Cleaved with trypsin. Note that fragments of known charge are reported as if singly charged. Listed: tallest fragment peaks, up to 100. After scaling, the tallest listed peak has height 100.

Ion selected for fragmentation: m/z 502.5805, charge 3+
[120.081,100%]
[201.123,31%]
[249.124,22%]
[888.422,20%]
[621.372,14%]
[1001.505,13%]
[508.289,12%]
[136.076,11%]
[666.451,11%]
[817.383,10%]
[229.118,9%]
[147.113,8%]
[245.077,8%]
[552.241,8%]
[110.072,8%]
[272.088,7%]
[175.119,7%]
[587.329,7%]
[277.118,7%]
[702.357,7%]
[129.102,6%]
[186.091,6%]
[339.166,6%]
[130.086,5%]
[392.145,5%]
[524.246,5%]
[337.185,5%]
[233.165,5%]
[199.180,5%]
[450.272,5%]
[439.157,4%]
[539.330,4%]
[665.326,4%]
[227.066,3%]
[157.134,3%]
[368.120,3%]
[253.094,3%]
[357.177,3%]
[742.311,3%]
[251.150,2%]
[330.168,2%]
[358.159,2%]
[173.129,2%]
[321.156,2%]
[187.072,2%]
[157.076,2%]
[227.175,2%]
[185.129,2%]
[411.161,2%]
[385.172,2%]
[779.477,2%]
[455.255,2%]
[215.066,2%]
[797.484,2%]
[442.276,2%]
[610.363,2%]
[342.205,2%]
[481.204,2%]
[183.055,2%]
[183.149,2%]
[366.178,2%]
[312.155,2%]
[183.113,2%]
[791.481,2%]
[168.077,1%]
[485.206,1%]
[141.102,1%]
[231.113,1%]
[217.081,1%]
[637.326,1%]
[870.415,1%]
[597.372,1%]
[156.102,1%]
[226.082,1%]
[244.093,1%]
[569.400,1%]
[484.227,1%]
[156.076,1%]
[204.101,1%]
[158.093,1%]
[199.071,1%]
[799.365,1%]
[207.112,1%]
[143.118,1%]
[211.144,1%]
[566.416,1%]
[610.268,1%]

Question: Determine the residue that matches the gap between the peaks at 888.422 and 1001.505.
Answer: The residue mass of leucine or isoleucine (L/I) is 113.084, which matches the gap of 113.083.

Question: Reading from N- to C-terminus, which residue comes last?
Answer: K = lysine.

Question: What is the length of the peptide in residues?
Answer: Length: 12 residues.

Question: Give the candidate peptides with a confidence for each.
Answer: FEDILADDHLW(+3.99)K, good, 90%

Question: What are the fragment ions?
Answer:
110.072  immonium H
120.081  immonium F
129.102  y1-H2O
130.086  y1-NH3
147.113  y1
157.134  internal-LA-CO
185.129  internal-LA
187.072  internal-AD
199.180  internal-IL-CO
201.123  internal-DI-CO
217.081  internal-ED-CO
227.066  internal-ED-H2O
227.175  internal-IL
229.118  internal-DI
245.077  internal-ED
249.124  a2
251.150  internal-HL
253.094  internal-DH
277.118  b2
337.185  y2
342.205  internal-DIL
358.159  internal-EDI
366.178  internal-DHL
368.120  internal-DDH
392.145  b3
439.157  internal-ADDH
450.272  y3
481.204  internal-DDHL
587.329  y4
702.357  y5
817.383  y6
870.415  y7-H2O
888.422  y7
1001.505  y8

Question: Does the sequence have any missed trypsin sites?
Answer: Missed cleavages: none.